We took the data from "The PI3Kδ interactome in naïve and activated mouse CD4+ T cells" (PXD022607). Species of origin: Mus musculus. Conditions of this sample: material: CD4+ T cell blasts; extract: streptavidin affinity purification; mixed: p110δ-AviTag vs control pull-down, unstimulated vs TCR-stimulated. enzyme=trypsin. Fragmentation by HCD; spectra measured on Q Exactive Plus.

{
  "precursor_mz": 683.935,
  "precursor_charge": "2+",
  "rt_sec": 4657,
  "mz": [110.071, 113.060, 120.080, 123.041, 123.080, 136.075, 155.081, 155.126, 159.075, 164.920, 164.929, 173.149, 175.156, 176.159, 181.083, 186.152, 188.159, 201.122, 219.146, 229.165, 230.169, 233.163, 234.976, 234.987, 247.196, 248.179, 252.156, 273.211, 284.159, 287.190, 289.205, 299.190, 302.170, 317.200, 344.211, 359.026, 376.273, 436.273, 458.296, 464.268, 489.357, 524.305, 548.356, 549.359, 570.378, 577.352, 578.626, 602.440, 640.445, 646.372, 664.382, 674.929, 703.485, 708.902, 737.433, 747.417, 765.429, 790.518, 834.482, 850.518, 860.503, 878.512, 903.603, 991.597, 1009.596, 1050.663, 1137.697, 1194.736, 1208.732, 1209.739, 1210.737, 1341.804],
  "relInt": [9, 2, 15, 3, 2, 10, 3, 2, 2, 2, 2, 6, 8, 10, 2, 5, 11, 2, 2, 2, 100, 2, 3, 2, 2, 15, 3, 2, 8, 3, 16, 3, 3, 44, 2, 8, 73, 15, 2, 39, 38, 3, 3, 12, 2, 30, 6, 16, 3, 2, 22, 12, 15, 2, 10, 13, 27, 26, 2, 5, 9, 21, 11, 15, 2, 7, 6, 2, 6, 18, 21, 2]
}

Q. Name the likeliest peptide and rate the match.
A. [+229.1629]-SFLSTLIK[+229.1629]
Assignment confidence: very high, 99%
Other candidates: nothing close

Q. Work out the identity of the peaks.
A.
m/z 120.080: imm. F
m/z 201.122: internal LS
m/z 230.169: tag ion
m/z 284.159: internal LST-18
m/z 289.205: a1
m/z 302.170: internal LST
m/z 317.200: b1
m/z 376.273: y1
m/z 436.273: a2
m/z 464.268: b2
m/z 489.357: y2
m/z 549.359: a3
m/z 577.352: b3
m/z 602.440: y3
m/z 646.372: b4-18
m/z 664.382: b4
m/z 674.929: precursor-18^2+
m/z 703.485: y4
m/z 737.433: a5
m/z 747.417: b5-18
m/z 765.429: b5
m/z 790.518: y5
m/z 850.518: a6
m/z 860.503: b6-18
m/z 878.512: b6
m/z 903.603: y6
m/z 991.597: b7
m/z 1050.663: y7

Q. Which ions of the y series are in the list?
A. y1, y2, y3, y4, y5, y6 and y7.

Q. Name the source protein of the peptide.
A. TATA-box binding protein associated factor 4 (Taf4, E9QAP7), residues 556 to 563.

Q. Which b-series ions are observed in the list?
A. b1, b2, b3, b4, b5, b6 and b7.